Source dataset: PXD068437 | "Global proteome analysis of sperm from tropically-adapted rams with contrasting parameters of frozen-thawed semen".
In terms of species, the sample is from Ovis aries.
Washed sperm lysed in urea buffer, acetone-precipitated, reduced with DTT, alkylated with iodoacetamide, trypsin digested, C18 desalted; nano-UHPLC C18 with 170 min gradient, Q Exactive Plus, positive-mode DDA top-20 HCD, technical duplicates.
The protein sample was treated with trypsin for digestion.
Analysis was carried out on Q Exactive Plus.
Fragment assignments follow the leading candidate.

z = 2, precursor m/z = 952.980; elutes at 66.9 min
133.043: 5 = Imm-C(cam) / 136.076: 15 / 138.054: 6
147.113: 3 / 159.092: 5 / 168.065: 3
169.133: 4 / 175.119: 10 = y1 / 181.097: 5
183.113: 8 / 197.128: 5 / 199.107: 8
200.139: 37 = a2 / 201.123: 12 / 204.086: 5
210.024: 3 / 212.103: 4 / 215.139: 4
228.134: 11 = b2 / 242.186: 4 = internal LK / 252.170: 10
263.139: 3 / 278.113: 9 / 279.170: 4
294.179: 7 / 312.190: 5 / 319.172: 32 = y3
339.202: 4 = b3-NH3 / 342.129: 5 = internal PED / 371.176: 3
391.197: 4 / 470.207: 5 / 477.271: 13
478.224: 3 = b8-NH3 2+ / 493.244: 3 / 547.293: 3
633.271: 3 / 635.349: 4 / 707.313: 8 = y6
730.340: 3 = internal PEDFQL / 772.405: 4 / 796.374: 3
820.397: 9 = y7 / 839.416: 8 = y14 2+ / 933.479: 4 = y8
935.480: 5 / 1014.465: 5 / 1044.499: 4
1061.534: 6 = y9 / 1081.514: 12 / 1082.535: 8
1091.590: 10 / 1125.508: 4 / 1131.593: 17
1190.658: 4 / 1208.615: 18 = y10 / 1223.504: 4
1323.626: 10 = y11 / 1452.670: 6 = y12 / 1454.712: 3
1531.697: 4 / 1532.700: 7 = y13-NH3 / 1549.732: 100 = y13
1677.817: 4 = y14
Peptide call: NLKPEDFQLLC(cam)LDGSR (99%)
Calculated monoisotopic mass: 1903.9462 Da | Share of listed intensity explained: 53% | Protein: Uncharacterized protein (LOC101117129, A0AC11C785) | Organism: Ovis aries | Precursor neutral mass: 1903.945 Da